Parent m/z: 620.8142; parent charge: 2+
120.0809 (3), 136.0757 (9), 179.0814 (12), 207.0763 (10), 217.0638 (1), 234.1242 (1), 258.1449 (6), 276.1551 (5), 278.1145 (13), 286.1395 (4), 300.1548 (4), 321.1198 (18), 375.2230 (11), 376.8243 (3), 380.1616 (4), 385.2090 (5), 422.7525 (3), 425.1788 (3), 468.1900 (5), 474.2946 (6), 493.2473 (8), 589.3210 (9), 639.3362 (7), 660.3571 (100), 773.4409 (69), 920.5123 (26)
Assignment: [+43.0058]-YNFIADVVEK - 0.85
Formula: C57H85N13O18 | Calculated mass: 1239.6136 Da | Backbone bonds with an ion: 8 of 9
What each peak is: imm(F) 120.0809 | imm(Y) 136.0757 | a1 179.0814 | b1 207.0763 | y2-H2O 258.1449 | y2 276.1551 | ADV internal 286.1395 | IAD internal 300.1548 | b2 321.1198 | y3 375.2230 | ADVV internal 385.2090 | b3 468.1900 | y4 474.2946 | y5 589.3210 | y6 660.3571 | y7 773.4409 | y8 920.5123

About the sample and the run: The sample originates from Homo sapiens. Sample conditions: clinical group: ovarian cancer metastasis; extract: ECM enrichment, urea solubilization, trypsin digest. Protein cleavage by trypsin. The mass spectrometer used for acquisition was Q Exactive.